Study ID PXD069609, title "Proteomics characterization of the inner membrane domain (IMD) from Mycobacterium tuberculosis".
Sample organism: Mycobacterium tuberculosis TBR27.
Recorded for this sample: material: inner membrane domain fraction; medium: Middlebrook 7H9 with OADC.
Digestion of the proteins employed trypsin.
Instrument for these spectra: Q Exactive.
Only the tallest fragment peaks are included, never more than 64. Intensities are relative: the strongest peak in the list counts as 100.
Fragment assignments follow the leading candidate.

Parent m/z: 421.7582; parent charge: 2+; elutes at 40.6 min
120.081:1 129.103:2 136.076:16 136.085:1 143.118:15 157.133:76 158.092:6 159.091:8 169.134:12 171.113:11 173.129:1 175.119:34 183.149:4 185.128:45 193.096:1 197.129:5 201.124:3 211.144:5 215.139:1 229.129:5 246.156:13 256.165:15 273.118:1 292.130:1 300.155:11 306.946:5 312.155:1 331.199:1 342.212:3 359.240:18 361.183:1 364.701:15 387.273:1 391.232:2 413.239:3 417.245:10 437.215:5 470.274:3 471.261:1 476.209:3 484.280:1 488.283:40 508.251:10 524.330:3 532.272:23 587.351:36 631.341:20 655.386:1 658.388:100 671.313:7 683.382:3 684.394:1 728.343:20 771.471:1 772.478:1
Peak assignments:
y1	175.119
y2	246.156
y3	359.240
y4	488.283
y5	587.351
y6	658.388
y7	771.471
b2	185.128
b3	256.165
b5	484.280
y1-NH3	158.092
y2-NH3	229.129
y3-NH3	342.212
y4-H2O	470.274
y4-NH3	471.261
a2	157.133
internal AV-CO	143.118
internal AV	171.113
internal AVE	300.155
internal LAVE	413.239
Rank 1: ALAVEIAR, 99%
Mods: none
Precursor mass error: -0.4 ppm
Explained intensity: 69%
Neutral mass: 841.502 Da
Stretches of unproven order: none